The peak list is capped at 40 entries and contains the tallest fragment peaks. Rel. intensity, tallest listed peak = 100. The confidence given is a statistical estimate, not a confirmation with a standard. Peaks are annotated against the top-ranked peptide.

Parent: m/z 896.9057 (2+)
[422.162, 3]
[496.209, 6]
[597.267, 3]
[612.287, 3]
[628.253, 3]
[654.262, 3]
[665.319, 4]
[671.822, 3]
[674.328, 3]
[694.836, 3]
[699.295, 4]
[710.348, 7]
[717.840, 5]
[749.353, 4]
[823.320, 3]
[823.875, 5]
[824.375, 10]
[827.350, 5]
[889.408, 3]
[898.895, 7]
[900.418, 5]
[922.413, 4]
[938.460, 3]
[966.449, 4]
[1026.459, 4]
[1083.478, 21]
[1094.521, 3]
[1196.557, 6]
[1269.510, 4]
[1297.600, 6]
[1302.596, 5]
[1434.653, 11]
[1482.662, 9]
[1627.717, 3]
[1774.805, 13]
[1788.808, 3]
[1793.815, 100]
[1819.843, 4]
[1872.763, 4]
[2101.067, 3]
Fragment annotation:
b4	496.21
b5	597.27
y5	628.25
y6	699.30
b6	710.35
b7-H2O	749.35
b15 2+	823.88
b15 2+ iso1	824.38
y7	827.35
a9	938.46
b9	966.45
y9	1026.46
y10	1083.48
b10	1094.52
y11	1196.56
y12	1297.60
b12	1302.60
y14	1482.66
y15-H2O	1627.72
Best candidate: FYGQTLGQAQAHSQEQ
Confidence in the match: 99%
Competing matches: none
Elemental formula: C77H113N23O27; Intensity explained: 37%; Backbone bonds with an ion: 10 of 15; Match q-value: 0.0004; Species: Homo sapiens

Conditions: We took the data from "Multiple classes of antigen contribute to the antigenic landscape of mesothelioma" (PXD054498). The material is from Homo sapiens. Conditions of this sample: material: pleural effusion cells; clinical group: epithelioid malignant pleural mesothelioma; extract: HLA class I peptides (W6/32 immunoprecipitation). No enzymatic digestion preceded the measurement of these peptides. Data were collected on Bruker Daltonics timsTOF series.